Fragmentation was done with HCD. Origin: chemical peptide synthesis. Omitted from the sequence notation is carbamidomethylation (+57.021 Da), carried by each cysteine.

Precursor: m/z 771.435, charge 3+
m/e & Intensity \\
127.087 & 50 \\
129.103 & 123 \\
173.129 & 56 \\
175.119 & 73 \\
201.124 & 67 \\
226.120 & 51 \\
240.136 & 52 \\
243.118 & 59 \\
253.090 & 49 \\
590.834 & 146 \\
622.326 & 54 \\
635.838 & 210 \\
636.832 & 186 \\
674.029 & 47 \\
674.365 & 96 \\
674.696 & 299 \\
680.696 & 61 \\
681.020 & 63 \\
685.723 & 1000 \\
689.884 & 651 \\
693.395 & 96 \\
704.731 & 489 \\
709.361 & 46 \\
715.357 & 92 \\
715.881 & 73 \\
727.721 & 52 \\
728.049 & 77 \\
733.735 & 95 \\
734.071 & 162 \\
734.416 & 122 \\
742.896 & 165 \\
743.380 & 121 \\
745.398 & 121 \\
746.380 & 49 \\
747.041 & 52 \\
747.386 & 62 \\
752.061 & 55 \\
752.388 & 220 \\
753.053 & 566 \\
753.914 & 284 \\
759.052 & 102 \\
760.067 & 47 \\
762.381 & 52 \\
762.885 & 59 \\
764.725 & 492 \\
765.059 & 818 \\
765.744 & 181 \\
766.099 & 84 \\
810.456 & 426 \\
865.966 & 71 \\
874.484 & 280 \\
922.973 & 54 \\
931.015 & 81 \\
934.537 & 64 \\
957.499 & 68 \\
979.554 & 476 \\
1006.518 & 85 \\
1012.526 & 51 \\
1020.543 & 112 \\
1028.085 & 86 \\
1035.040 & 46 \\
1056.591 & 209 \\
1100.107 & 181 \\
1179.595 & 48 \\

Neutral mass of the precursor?
Neutral mass = 3 × (m/z − 1.00728) = 2311.283 Da.

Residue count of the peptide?
The peptide is 20 residues long.

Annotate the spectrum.
173.129 is a2 | 175.119 is y1 | 201.124 is b2 | 240.136 is b3-H2O | 590.834 is y9++ | 685.723 is y17+++ | 689.884 is y11++ | 693.395 is b7 | 704.731 is y18+++ | 733.735 is y19+++ | 734.071 is y19+++ M+1 | 753.914 is y12++ | 810.456 is y13++ | 865.966 is y14-NH3++ | 874.484 is y14++ | 934.537 is b9 | 979.554 is y16++ | 1028.085 is y17++ | 1056.591 is y18++ | 1100.107 is y19++

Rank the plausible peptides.
- LSGPPLQLQPTPPLQLRWDR, almost certain, 99%